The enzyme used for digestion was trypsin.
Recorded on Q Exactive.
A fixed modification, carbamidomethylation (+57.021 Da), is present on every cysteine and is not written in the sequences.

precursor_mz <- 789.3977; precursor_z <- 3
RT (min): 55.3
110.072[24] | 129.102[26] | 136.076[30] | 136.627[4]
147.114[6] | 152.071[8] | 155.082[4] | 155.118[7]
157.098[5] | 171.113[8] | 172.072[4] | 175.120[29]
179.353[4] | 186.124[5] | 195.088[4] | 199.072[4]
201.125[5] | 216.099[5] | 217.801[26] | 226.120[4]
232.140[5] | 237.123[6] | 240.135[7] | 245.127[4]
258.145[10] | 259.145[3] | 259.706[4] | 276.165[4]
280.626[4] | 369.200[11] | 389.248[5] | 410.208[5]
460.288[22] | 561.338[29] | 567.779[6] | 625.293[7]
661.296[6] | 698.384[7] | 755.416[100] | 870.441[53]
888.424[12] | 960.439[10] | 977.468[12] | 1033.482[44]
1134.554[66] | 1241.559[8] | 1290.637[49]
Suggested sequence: (+42.01)-KYSQGNVSAVGVTYDGHTALTR
Confidence: 0.80
Measured neutral mass: 2365.171 Da
Peak annotations:
110.072[24] [imm H] | 129.102[26] [VG-CO internal] | 136.076[30] [imm Y] | 136.627[4] [none]
147.114[6] [none] | 152.071[8] [none] | 155.082[4] [none] | 155.118[7] [none]
157.098[5] [VG internal] | 171.113[8] [b1+] | 172.072[4] [GN internal] | 175.120[29] [y1+]
179.353[4] [none] | 186.124[5] [y3-H2O++] | 195.088[4] [GH internal] | 199.072[4] [none]
201.125[5] [VT internal] | 216.099[5] [SQ internal] | 217.801[26] [none] | 226.120[4] [none]
232.140[5] [none] | 237.123[6] [none] | 240.135[7] [VSA-H2O internal] | 245.127[4] [none]
258.145[10] [VSA internal] | 259.145[3] [y2-NH3+] | 259.706[4] [none] | 276.165[4] [y2+]
280.626[4] [none] | 369.200[11] [y7-H2O++] | 389.248[5] [y3+] | 410.208[5] [b7++]
460.288[22] [y4+] | 561.338[29] [y5+] | 567.779[6] [y10++] | 625.293[7] [none]
661.296[6] [none] | 698.384[7] [y6+] | 755.416[100] [y7+] | 870.441[53] [y8+]
888.424[12] [b8-H2O+] | 960.439[10] [b9-NH3+] | 977.468[12] [b9+] | 1033.482[44] [none]
1134.554[66] [y10+] | 1241.559[8] [none] | 1290.637[49] [y12+]